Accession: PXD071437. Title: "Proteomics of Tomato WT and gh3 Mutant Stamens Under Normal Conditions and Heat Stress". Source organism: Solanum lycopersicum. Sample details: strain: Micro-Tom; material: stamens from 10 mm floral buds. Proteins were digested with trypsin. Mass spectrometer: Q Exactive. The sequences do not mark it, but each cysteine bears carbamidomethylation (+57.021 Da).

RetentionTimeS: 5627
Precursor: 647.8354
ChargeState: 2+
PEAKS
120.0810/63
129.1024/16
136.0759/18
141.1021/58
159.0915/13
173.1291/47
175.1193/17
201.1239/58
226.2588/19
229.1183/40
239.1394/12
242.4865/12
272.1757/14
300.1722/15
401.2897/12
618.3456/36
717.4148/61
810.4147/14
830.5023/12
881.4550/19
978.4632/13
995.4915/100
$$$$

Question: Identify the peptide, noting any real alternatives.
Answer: IWNAMYDLLR 0.99

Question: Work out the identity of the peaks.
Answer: immonium Y at 136.0759, immonium W at 159.0915, y1+ at 175.1193, a2+ at 272.1757, b2+ at 300.1722, y3+ at 401.2897, y6+ at 810.4147, y7+ at 881.4550, y8-NH3+ at 978.4632, y8+ at 995.4915

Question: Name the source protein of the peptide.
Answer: Methyltransferase (LOC101254967, A0A3Q7F0B4), residues 326 to 335.

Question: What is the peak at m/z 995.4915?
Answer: The ion at m/z 995.4915 is y8+, corresponding to the last 8 residues (NAMYDLLR), charge 1+.

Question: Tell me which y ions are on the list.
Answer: y1, y3, y6, y7 and y8.